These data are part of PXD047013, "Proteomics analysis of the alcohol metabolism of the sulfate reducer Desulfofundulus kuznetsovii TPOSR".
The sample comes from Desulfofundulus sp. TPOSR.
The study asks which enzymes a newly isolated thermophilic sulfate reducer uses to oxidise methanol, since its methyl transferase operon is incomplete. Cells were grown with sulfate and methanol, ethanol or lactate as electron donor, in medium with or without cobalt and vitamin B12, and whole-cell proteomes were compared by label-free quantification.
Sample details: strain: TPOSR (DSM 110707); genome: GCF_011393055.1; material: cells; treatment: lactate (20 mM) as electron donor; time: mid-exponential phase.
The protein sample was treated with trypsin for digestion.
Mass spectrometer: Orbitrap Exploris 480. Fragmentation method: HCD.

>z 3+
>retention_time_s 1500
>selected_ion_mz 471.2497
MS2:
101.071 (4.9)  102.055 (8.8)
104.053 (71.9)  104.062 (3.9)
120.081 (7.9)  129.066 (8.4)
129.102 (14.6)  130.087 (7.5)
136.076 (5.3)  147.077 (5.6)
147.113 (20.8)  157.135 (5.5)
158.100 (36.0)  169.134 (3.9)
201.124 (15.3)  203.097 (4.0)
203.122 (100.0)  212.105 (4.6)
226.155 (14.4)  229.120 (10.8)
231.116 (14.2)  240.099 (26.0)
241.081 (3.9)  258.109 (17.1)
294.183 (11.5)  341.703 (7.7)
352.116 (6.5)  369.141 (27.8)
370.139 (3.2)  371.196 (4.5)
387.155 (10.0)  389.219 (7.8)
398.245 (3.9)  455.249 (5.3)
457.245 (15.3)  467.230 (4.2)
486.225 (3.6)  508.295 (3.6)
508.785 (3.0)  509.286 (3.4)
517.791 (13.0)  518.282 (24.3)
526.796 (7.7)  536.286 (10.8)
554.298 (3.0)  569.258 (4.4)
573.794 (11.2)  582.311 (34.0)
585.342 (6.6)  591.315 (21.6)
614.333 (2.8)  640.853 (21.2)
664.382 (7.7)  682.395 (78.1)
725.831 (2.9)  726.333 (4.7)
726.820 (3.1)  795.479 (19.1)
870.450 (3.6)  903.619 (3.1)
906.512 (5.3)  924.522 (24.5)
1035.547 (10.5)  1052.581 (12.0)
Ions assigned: 147.11: y1, 294.18: y2, 457.25: y3, 585.34: y4, 682.40: y5, 341.70: y5(2+), 795.48: y6, 398.25: y6(2+), 924.52: y7, 1052.58: y8, 526.80: y8(2+), 591.32: y9(2+), 640.85: y10(2+), 231.12: b2, 129.10: y1-H2O, 130.09: y1-NH3, 906.51: y7-H2O, 1035.55: y8-NH3, 517.79: y8-H2O(2+), 518.28: y8-NH3(2+), 582.31: y9-H2O(2+), 203.12: a2, 201.12: internal-VE-CO, 226.16: internal-PK, 229.12: internal-VE, 240.10: internal-EQ-H2O, 258.11: internal-EQ, 369.14: internal-EQE-H2O, 371.20: internal-QEL, 387.16: internal-EQE, 389.22: internal-PKY, 536.29: internal-PKYF, 101.07: imm. Q, 102.06: imm. E, 104.05: imm. M, 120.08: imm. F, 136.08: imm. Y
Hits:
* MVEQELPKYFK (secure)
PTMs: none
Molecular formula: C66H102N14O18S
Precursor error: +3.9 ppm
Explained intensity: 82%
Bond coverage: 10 of 10
Residues whose order the peaks leave open: none